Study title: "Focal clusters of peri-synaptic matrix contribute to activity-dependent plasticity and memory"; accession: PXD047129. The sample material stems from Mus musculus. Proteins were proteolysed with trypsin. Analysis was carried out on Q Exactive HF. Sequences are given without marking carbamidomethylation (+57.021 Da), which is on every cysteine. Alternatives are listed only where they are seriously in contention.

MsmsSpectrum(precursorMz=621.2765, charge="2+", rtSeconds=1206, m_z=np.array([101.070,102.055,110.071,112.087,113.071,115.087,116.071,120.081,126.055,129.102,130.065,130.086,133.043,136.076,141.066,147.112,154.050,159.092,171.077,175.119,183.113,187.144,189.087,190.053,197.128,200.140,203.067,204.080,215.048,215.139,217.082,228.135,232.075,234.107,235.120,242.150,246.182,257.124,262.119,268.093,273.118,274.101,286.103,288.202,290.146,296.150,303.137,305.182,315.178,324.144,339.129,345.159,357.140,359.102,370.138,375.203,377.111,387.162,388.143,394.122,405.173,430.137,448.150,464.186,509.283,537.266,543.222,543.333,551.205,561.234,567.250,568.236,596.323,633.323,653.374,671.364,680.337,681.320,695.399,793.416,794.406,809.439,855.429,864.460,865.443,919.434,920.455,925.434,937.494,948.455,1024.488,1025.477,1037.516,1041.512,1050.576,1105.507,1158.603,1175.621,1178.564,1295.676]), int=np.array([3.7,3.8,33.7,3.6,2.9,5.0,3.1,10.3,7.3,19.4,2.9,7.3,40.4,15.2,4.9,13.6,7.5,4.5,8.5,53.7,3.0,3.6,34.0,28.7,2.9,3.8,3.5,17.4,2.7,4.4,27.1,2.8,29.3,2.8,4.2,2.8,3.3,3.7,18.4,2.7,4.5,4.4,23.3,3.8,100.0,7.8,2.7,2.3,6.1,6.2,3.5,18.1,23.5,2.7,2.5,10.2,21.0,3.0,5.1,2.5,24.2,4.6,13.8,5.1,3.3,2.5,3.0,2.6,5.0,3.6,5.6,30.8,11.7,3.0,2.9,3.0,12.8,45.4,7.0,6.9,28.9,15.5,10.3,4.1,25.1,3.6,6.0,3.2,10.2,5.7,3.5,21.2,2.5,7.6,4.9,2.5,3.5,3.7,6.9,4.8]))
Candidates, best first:
1) SECAILYN(deam)DR [high]
Chemical formula: C51H80N14O20S
Calculated mass: 1240.5394 Da
Precursor error: -0.8 ppm
Taxon: Mus musculus
Measured neutral mass: 1240.538 Da
Order taken from the database: S1-E2
Fragment ions:
175.119  y1
290.146  y2
405.173  y3
568.236  y4
681.320  y5
794.406  y6
865.443  y7
1025.477  y8
217.082  b2
377.111  b3
448.150  b4
561.234  b5
273.118  y2-NH3
387.162  y3-H2O
388.143  y3-NH3
551.205  y4-NH3
359.102  b3-H2O
430.137  b4-H2O
543.222  b5-H2O
189.087  a2
204.080  int(CA-CO)
232.075  int(CA)
345.159  int(CAI)
394.122  int(YN(deam)D)
102.055  imm(E)
112.087  imm(R-NH3)
133.043  imm(C(cam))
136.076  imm(Y)